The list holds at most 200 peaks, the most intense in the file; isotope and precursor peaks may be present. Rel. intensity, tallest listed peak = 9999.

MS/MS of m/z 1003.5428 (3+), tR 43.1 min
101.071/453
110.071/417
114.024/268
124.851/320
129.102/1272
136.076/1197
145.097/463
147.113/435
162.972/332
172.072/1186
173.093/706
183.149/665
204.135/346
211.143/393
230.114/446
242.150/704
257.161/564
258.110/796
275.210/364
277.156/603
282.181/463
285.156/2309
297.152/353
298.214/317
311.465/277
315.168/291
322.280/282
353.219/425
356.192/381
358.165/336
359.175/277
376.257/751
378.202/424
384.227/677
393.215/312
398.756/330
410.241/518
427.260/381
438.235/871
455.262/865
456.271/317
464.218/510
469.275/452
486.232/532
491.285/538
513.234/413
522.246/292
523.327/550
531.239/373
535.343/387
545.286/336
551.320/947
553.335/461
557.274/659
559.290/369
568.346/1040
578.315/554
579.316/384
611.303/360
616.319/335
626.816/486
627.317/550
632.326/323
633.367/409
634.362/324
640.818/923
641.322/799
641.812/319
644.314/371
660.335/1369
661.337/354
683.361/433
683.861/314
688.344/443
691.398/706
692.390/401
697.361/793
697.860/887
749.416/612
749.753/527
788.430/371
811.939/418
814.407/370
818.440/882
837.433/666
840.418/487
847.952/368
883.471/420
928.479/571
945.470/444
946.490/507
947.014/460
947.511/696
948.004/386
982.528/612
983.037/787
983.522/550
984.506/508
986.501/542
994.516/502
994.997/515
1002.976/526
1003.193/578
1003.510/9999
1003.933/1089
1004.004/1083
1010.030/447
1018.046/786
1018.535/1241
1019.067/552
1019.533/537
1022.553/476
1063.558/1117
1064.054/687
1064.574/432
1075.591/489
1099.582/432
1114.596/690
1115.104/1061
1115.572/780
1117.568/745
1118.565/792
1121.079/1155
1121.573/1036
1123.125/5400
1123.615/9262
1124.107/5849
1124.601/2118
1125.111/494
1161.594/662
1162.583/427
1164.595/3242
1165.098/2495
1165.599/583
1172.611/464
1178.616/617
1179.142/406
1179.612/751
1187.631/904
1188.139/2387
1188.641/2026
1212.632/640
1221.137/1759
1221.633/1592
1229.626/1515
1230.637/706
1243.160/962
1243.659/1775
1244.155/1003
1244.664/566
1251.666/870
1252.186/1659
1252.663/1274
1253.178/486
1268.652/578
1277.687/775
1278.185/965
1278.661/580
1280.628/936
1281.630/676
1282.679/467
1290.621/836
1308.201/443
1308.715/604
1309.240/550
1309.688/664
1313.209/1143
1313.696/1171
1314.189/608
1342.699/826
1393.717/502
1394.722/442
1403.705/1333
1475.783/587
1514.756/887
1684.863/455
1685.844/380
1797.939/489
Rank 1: GNLVAIISN(deam)GTAVLGLGDIGPEASKPVMEGK
Estimated probability: 98%
Not ruled out: none in contention
Mods: deamidation on N9; Elemental formula: C131H222N34O44S; Matched intensity: 26%; Bonds covered: 21 of 30; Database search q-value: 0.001; Protein: Malic protein NAD-binding protein (Celly_1875, F0RCK1); Protein positions: 65-95; Neutral mass: 3007.607 Da; Order not fixed by the main ion series: G1-N2, G10-V13, G15-L16, G17-D18, P21-E22, P26-V27, M28-E29
Labelled peaks:
mz,ion
129.102,y1-H2O
147.113,y1
172.072,b2
204.135,y2
230.114,int GTA
257.161,a3
285.156,b3
298.214,int AII
315.168,y3-H2O
384.227,b4
438.235,y8++
455.262,b5
464.218,y4
545.286,y5-H2O
551.320,b6-NH3
568.346,b6
660.335,y6
661.337,y6 iso1
788.430,y7
928.479,y9-H2O
946.490,y9
1063.558,y22++
1064.054,y22++ iso1
1121.079,y23++
1121.573,y23++ iso1
1164.595,y24++
1165.098,y24++ iso1
1165.599,y24++ iso2
1172.611,y11
1212.632,y25-NH3++
1221.137,y25++
1221.633,y25++ iso1
1229.626,y12
1230.637,y12 iso1
1268.652,y26-H2O++
1277.687,y26++
1278.185,y26++ iso1
1313.209,y27++
1342.699,y13
1514.756,y15
1684.863,y17
1797.939,y18

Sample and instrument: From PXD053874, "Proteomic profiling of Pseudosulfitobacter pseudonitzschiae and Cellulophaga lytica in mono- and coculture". Organisms in this study: Cellulophaga lytica and Pseudosulfitobacter pseudonitzschiae. Sample details: material: cells from agar colonies; medium: RMAR agar (1.2% agar). Proteolysis: trypsin. Data were collected with HCD fragmentation on Orbitrap Exploris 480.